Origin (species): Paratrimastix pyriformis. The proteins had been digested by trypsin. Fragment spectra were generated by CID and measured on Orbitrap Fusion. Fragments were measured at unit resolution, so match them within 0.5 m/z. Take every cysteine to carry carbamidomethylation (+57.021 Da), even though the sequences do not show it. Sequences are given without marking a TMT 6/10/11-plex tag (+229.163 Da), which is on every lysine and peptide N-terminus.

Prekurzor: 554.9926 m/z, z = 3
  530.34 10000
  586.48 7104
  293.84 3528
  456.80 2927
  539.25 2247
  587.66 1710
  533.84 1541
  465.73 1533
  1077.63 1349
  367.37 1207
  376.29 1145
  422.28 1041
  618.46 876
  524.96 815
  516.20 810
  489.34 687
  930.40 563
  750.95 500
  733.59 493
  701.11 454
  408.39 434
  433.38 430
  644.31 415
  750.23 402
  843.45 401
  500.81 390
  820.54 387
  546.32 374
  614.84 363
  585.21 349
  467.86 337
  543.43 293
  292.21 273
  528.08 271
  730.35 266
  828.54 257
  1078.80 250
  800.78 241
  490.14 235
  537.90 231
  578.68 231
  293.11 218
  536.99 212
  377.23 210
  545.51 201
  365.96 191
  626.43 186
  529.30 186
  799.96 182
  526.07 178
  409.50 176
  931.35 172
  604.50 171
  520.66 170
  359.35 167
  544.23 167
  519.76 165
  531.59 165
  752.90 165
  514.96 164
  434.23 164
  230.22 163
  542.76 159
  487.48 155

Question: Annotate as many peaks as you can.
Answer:
m/z 376.29: y1 +K
m/z 489.34: y2 +I
m/z 586.48: y3 +P
m/z 293.84: y3++
m/z 733.59: y4 +F
m/z 820.54: y5 +S
m/z 367.37: b1 +H
m/z 292.21: b3++ +SE
m/z 730.35: b4 +F
m/z 843.45: b5 +I
m/z 422.28: b5++
m/z 930.40: b6 +S
m/z 465.73: b6++
m/z 1077.63: b7 +F
m/z 539.25: b7++
m/z 644.31: b9++ +PI
m/z 456.80: b6-H2O++
m/z 530.34: b7-H2O++
m/z 377.23: y1 isotope
m/z 490.14: y2 isotope
m/z 587.66: y3 isotope
m/z 931.35: b6 isotope
m/z 1078.80: b7 isotope

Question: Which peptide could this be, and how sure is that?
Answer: HSEFISFPIK (0.99)